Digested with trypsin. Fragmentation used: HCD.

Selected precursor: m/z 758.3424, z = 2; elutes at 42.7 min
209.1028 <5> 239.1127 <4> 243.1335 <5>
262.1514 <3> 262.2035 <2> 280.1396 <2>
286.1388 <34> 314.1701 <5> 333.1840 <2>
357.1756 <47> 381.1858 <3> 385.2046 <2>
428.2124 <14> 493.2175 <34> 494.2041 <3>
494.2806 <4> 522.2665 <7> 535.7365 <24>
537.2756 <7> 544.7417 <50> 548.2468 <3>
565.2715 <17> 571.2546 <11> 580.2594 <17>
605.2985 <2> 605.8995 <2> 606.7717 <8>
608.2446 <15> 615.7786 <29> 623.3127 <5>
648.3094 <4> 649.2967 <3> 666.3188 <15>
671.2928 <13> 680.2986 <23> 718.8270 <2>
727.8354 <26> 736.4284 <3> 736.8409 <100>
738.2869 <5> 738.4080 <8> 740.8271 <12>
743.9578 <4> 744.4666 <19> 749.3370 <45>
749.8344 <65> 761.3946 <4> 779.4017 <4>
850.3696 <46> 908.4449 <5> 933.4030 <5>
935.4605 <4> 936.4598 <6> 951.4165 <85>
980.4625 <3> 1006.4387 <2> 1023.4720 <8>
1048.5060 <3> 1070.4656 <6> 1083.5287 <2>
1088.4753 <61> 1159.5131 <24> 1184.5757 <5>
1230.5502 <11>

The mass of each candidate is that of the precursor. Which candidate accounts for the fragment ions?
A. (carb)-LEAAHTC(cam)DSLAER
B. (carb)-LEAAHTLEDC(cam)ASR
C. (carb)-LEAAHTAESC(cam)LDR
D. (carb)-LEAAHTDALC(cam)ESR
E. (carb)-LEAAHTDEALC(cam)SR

Answer: B ((carb)-LEAAHTLEDC(cam)ASR). Matching b and y ions: 17 for A, 22 for B, 15 for C, 16 for D and 16 for E.

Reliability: near certain
Fragment matches: 262.1514: y2, 333.1840: y3, 493.2175: y4, 608.2446: y5, 850.3696: y7, 951.4165: y8, 1088.4753: y9, 544.7417: y9(2+), 1159.5131: y10, 580.2594: y10(2+), 1230.5502: y11, 615.7786: y11(2+), 680.2986: y12(2+), 286.1388: b2, 357.1756: b3, 428.2124: b4, 565.2715: b5, 666.3188: b6, 779.4017: b7, 908.4449: b8, 1023.4720: b9, 671.2928: b12(2+), 933.4030: y8-H2O, 1070.4656: y9-H2O, 535.7365: y9-H2O(2+), 571.2546: y10-H2O(2+), 606.7717: y11-H2O(2+), 648.3094: b6-H2O, 761.3946: b7-H2O, 537.2756: a5, 749.3370: precursor-H2O(2+), 749.8344: precursor-NH3(2+), 209.1028: internal-AH, 239.1127: internal-HT, 243.1335: internal-LE, 280.1396: internal-AAH, 381.1858: internal-AAHT